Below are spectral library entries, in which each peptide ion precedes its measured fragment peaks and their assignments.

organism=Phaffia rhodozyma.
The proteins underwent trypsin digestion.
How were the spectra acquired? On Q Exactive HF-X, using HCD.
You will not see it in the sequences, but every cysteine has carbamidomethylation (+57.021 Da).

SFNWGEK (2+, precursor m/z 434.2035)
'110.072','17'
'120.081','23' "Imm-F"
'124.112','10'
'129.102','13' "y1-H2O+"
'130.065','2'
'130.086','7' "y1-NH3+"
'131.082','4'
'132.077','3'
'136.076','5'
'144.081','2'
'147.113','10' "y1+"
'157.097','2'
'159.076','3'
'159.091','5' "Imm-W"
'162.091','6'
'173.128','3'
'175.108','4'
'175.119','10'
'207.113','100' "a2+"
'208.953','4'
'210.950','8'
'212.947','4'
'223.156','5'
'230.113','5'
'235.107','11' "b2+"
'235.119','3'
'251.125','4' "y4-H2O++"
'251.150','4'
'258.145','5' "y2-H2O+"
'266.208','7'
'273.134','4' "internal NW-CO"
'276.155','4' "y2+"
'301.130','6' "internal NW"
'310.187','2'
'323.146','2'
'331.139','2' "b3-H2O+"
'332.254','5'
'333.175','18' "y3+"
'341.964','2'
'345.976','3'
'358.150','3' "internal NWG"
'358.712','6'
'362.026','8'
'363.021','5'
'364.024','11'
'369.225','13'
'373.150','2' "internal WGE"
'375.118','8'
'389.313','4'
'416.037','6'
'436.229','3'
'477.008','2'
'482.309','5'
'487.193','3' "internal NWGE"
'519.256','14' "y4+"
'591.296','3'
'616.272','12' "y5-NH3+"
'618.336','3'
'633.299','40' "y5+"
'664.326','3'
'716.422','7'
'731.417','3'
'780.366','4' "y6+"
'902.020','3'
P(correct): 0.99

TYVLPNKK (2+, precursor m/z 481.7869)
'110.072','7'
'129.102','22' "y1-H2O+"
'130.086','11' "y1-NH3+"
'131.082','4'
'136.076','25' "Imm-Y"
'147.113','18' "y1+"
'159.076','3'
'166.061','7'
'169.134','14'
'175.119','3'
'178.086','6'
'189.087','5'
'193.097','4'
'197.129','6'
'212.103','4'
'219.113','4'
'223.108','100'
'235.119','39'
'237.123','75' "a2+"
'239.114','5'
'244.166','9'
'246.181','9'
'247.108','9' "b2-H2O+"
'251.103','10'
'251.150','3'
'260.197','6'
'265.118','33' "b2+"
'275.207','3' "y2+"
'334.187','5'
'335.191','14'
'340.198','11' "internal PNK"
'348.155','4'
'352.151','3'
'352.197','5'
'360.192','6'
'364.186','7' "b3+"
'384.243','8'
'385.708','4'
'402.716','14'
'420.218','7'
'423.261','5'
'429.224','10'
'453.283','3' "internal LPNK"
'454.252','3'
'461.239','4'
'463.288','3'
'486.303','33' "y4+"
'506.297','14'
'534.292','4'
'546.291','4'
'580.243','3'
'589.334','3'
'590.319','3'
'598.249','3'
'599.388','17' "y5+"
'607.345','37'
'608.304','17'
'693.324','3'
'698.384','5'
'698.455','26' "y6+"
'707.372','8'
'711.341','4'
'770.408','4'
'804.424','6'
P(correct): 0.99